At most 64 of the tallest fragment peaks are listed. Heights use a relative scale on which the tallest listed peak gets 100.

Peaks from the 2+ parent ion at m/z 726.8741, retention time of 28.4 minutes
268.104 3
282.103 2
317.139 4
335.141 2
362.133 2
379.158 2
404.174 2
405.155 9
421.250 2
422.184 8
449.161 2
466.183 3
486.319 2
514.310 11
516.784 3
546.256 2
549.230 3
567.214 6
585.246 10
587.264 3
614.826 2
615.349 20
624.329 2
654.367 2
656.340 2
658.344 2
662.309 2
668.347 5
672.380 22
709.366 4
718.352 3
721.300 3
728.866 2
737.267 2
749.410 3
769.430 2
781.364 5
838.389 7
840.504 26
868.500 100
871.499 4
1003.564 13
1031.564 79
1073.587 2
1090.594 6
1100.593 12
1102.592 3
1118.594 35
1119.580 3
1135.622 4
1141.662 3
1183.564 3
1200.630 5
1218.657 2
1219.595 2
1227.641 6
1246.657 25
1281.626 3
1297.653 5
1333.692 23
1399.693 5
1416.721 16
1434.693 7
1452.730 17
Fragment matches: 422.184 is y4; 585.246 is y5 +Y; 781.364 is y7 +PV; 838.389 is y8 +G; 1183.564 is y11 +MLT; 514.310 is b4; 615.349 is b5 +T; 672.380 is b6 +G; 769.430 is b7 +P; 868.500 is b8 +V; 1031.564 is b9 +Y; 1118.594 is b10 +S; 1246.657 is b11 +Q; 1333.692 is b12 +S; 317.139 is y3-H2O; 404.174 is y4-H2O; 405.155 is y4-NH3; 654.367 is b6-H2O; 1100.593 is b10-H2O; 614.826 is b11-H2O++; 658.344 is b12-H2O++; 486.319 is a4; 840.504 is a8; 1003.564 is a9; 1090.594 is a10; 1218.657 is a11; 718.352 is precursor-NH3++; 1452.730 is precursor; 379.158 is YSQ internal; 466.183 is YSQS internal; 662.309 is PVYSQS internal; 1119.580 is b10 isotope
Match: LRMLTGPVYSQST
Match confidence: high, 99%
Modifications: none
Precursor error: -7.3 ppm
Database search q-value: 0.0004
Precursor neutral mass: 1451.734 Da
Residues the ladder does not order: L1-R2, M3-L4

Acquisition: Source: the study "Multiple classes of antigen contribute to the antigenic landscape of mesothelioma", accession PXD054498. Sample origin: Homo sapiens. Sample conditions: material: pleural effusion cells; clinical group: epithelioid malignant pleural mesothelioma; extract: HLA class I peptides (W6/32 immunoprecipitation). These are peptides measured without any protease digest. The mass spectrometer used for acquisition was Bruker Daltonics timsTOF series.